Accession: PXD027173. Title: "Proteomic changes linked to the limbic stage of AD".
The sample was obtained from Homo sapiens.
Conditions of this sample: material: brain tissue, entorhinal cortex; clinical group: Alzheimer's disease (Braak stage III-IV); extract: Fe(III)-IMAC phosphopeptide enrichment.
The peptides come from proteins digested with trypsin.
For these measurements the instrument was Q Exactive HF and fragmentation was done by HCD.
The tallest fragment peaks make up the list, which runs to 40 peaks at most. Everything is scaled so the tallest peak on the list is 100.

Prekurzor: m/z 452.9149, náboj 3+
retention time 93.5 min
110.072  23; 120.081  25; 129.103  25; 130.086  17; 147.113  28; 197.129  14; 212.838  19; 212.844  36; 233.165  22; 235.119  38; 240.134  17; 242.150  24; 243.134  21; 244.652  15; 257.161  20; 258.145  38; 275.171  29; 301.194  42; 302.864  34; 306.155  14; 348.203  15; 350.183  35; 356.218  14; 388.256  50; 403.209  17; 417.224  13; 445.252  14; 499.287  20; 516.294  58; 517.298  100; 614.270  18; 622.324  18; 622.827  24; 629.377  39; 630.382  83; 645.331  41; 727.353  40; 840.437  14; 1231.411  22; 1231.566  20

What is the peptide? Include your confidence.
{"LPHS[Phospho]VLLEIQK": "99%"}

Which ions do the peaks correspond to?
147.11	y_1
275.17	y_2
388.26	y_3
517.30	y_4
630.38	y_5
622.32	y_10²⁺
348.20	b_3
614.27	b_5
727.35	b_6
840.44	b_7
129.10	y_1-H2O
130.09	y_1-NH3
257.16	y_2-H2O
258.15	y_2-NH3
499.29	y_4-H2O
417.22	b_4-H3PO4
516.29	b_5-H3PO4
629.38	b_6-H3PO4
235.12	PH internal
242.15	IQ internal
243.13	LE internal
356.22	LLE internal
110.07	Imm-H
622.83	y_10²⁺ iso1

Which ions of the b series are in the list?
b3, b5, b6 and b7.

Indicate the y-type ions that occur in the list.
y1, y2, y3, y4, y5 and y10.